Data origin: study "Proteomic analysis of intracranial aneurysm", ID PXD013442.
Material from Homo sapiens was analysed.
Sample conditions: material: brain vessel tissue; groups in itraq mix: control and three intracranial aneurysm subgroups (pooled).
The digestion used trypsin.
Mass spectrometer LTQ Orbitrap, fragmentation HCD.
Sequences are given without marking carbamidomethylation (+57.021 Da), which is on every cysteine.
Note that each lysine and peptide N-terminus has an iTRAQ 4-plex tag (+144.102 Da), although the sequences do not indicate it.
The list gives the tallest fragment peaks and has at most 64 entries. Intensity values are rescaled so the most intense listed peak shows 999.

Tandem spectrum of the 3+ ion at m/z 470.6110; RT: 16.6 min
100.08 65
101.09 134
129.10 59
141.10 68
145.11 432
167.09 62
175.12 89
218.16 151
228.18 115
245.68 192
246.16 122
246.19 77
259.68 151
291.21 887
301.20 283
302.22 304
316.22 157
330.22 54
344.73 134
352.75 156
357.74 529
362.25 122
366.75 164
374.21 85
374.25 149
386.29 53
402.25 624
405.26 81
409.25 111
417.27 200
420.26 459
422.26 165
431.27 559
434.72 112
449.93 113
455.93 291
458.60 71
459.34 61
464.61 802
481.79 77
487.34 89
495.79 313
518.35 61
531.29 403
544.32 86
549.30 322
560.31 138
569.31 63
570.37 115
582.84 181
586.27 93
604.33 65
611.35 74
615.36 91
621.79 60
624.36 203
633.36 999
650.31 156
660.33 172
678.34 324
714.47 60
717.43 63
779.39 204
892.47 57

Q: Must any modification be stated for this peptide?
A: No, there is none to report.

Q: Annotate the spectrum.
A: 291.21 [y1+ +K]; 420.26 [y2+ +E]; 549.30 [y3+ +E]; 678.34 [y4+ +E]; 779.39 [y5+ +T]; 892.47 [y6+ +L]; 582.84 [y7++ +K]; 246.16 [b1+ +T]; 518.35 [b2+ +K]; 259.68 [b2++]; 316.22 [b3++ +L]; 366.75 [b4++ +T]; 431.27 [b5++ +E]; 495.79 [b6++ +E]; 560.31 [b7++ +E]; 402.25 [y2-H2O+]; 531.29 [y3-H2O+]; 660.33 [y4-H2O+]; 714.47 [b4-H2O+]; 357.74 [b4-H2O++]; 422.26 [b5-H2O++]; 218.16 [a1+]; 464.61 [prec-H2O+++]; 386.29 [internal KL]; 487.34 [internal KLT]; 145.11 [whole tag]

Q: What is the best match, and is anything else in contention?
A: TKLTEEEK
ID confidence: almost certain

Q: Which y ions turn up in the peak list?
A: y1, y2, y3, y4, y5, y6 and y7.

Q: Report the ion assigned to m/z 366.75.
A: What appears at m/z 366.75 is b4++, namely the first 4 residues (TKLT), charge 2+.